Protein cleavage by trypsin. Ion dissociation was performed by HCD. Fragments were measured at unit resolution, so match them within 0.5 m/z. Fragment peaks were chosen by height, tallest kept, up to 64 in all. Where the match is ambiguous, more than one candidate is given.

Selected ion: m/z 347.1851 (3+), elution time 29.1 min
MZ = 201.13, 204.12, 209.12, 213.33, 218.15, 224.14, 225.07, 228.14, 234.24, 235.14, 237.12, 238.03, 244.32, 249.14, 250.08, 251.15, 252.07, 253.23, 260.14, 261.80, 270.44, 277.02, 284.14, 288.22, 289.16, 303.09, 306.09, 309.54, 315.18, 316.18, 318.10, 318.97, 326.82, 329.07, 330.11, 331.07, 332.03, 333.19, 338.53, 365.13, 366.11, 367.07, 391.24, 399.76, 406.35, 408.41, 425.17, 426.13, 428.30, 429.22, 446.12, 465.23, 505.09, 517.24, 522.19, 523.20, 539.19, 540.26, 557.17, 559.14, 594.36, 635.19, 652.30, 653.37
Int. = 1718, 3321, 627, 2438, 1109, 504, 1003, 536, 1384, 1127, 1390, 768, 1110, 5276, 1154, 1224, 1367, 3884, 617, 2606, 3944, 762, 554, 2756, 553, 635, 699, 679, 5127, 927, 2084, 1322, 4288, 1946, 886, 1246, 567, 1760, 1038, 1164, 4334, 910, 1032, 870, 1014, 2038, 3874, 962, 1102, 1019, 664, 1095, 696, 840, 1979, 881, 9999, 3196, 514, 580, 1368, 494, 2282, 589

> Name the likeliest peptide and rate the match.
DLHVEIEGK
Confidence in the match: high
Other contenders: -

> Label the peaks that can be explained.
y2 (204.12); y3 (333.19); y4 (446.12); y5^2 (288.22); y7^2 (406.35); b3 (366.11); b4 (465.23); b5 (594.36); a2 (201.13); b3 13C (367.07)

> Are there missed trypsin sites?
Missed cleavages: none.

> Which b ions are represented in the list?
b3, b4 and b5.

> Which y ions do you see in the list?
y2, y3, y4, y5 and y7.

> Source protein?
Vegetative protein 296 (sufC, P80866), residues 10 to 18.